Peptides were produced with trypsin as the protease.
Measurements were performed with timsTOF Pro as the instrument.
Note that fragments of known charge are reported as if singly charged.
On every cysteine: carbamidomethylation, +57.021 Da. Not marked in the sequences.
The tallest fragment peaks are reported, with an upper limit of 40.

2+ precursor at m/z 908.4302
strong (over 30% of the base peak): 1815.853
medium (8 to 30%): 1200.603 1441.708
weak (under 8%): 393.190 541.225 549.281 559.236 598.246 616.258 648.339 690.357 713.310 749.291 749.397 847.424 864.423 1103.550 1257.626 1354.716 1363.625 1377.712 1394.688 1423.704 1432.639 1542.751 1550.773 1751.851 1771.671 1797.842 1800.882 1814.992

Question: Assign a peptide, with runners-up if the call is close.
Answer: ASDTPSGPPAADTVGVAM[+15.9949]R [99%]

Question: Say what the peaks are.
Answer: 393.190 is y3, 541.225 is b6-H2O, 549.281 is y5, 559.236 is b6, 598.246 is b7-H2O, 616.258 is b7, 713.310 is b8, 749.397 is y7, 864.423 is y8, 1103.550 is y11, 1200.603 is y12, 1257.626 is y13, 1377.712 is y15-CH4SO, 1423.704 is y15-H2O, 1441.708 is y15, 1542.751 is y16, 1815.853 is precursor

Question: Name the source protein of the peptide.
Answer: RNA polymerase II-associated protein 1 (Rpap1, Q80TE0), residues 1129 to 1147.

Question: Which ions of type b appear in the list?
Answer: b6, b7 and b8.

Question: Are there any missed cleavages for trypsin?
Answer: None.

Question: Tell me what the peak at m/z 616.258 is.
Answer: m/z 616.258: b7, the first 7 residues (ASDTPSG), charge 1+.